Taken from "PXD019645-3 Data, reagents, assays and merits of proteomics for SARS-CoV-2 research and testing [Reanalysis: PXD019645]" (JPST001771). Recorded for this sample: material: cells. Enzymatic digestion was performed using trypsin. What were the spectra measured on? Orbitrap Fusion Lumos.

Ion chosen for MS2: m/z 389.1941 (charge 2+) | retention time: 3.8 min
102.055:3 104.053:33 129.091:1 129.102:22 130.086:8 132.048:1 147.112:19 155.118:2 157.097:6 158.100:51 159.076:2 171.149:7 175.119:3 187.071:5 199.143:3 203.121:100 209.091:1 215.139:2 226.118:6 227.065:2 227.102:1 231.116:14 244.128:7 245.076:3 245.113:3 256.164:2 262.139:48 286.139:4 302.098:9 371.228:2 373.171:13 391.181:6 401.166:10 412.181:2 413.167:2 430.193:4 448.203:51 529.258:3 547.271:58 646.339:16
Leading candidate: MVVGEDK
Certainty: very strong
Error: -0.2 ppm
Cleavages seen: 6 of 6
Fragment ions: 102.055 is E immonium, 104.053 is M immonium, 129.102 is y1-H2O, 130.086 is y1-NH3, 147.112 is y1, 157.097 is internal VG, 159.076 is internal GE-CO, 171.149 is internal VV-CO, 187.071 is internal GE, 199.143 is internal VV, 203.121 is a2, 227.065 is internal ED-H2O, 231.116 is b2, 244.128 is y2-H2O, 245.076 is internal ED, 245.113 is y2-NH3, 256.164 is internal VVG, 262.139 is y2, 286.139 is internal VGE, 302.098 is internal GED, 373.171 is y3-H2O, 391.181 is y3, 401.166 is internal VGED, 430.193 is y4-H2O, 448.203 is y4, 529.258 is y5-H2O, 547.271 is y5, 646.339 is y6